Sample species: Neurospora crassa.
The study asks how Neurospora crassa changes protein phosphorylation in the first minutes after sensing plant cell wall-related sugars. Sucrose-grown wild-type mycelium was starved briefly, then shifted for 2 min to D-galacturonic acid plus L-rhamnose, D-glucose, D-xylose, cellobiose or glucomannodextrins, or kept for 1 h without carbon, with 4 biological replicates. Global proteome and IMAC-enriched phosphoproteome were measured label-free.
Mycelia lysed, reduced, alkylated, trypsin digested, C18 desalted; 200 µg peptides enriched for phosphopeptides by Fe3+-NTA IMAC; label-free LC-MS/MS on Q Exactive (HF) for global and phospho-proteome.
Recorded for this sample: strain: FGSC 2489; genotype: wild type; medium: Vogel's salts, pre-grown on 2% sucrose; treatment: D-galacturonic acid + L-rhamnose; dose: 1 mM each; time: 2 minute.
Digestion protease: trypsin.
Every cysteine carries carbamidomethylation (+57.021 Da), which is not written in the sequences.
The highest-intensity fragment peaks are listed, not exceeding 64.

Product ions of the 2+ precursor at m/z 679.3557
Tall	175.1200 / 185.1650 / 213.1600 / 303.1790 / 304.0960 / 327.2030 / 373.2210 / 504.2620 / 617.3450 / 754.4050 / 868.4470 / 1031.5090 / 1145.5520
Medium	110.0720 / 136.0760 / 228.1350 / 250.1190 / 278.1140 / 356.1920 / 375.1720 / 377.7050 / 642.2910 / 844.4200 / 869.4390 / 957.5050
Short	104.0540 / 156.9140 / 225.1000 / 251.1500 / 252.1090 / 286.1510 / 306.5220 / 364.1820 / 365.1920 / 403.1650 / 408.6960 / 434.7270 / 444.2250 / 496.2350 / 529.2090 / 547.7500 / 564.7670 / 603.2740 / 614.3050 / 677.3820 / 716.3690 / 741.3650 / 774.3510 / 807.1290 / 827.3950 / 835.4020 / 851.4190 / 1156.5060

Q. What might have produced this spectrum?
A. VINYNHLMPTR [99%]

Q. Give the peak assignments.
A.
imm M: 104.0540
imm H: 110.0720
imm Y: 136.0760
y1: 175.1200
a2: 185.1650
b2: 213.1600
internal-IN: 228.1350
internal-NY-CO: 250.1190
internal-HL: 251.1500
internal-NH: 252.1090
internal-NY: 278.1140
b3: 327.2030
y3-NH3: 356.1920
internal-NHL: 365.1920
y3: 373.2210
y6^2: 377.7050
y7^2: 434.7270
internal-NHLM: 496.2350
y4: 504.2620
y9-NH3^2: 564.7670
y5: 617.3450
b6: 741.3650
y6: 754.4050
y7-NH3: 851.4190
y7: 868.4470
y8: 1031.5090
y9: 1145.5520

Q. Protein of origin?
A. 60S ribosomal protein L27 (NCU01827, Q1K580), residues 73 to 83.

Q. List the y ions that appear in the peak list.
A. y1, y3, y4, y5, y6, y7, y8 and y9.